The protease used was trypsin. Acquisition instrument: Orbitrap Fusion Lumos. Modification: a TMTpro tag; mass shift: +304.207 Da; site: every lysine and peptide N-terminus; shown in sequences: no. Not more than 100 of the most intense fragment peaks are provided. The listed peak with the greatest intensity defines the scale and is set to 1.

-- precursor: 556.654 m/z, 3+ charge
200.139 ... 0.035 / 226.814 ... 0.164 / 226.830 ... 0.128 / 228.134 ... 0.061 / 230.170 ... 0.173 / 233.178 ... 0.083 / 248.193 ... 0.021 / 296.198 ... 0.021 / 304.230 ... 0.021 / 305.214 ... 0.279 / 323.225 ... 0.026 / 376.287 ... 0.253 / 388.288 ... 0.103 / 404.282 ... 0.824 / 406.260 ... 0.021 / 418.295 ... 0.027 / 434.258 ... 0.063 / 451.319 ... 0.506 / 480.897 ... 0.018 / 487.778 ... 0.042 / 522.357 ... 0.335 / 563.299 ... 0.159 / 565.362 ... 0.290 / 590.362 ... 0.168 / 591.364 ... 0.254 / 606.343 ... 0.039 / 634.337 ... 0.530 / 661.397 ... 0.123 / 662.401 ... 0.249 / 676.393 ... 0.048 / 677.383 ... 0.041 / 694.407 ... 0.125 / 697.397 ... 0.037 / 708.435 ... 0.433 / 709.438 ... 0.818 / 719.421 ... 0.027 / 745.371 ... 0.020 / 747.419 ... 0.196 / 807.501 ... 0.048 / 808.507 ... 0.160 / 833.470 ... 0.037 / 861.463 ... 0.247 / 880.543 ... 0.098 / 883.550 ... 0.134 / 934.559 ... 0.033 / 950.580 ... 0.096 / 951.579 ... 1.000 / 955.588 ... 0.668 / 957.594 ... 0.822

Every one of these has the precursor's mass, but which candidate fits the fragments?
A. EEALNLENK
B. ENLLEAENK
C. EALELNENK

A, that is, EEALNLENK.

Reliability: 99%
Peak annotations: 305.214 [cleaved tag], 406.260 [a1], 434.258 [b1], 451.319 [y1], 563.299 [b2], 565.362 [y2], 606.343 [a3], 634.337 [b3], 676.393 [y3-H2O], 677.383 [y3-NH3], 694.407 [y3], 719.421 [a4], 747.419 [b4], 833.470 [a5], 861.463 [b5]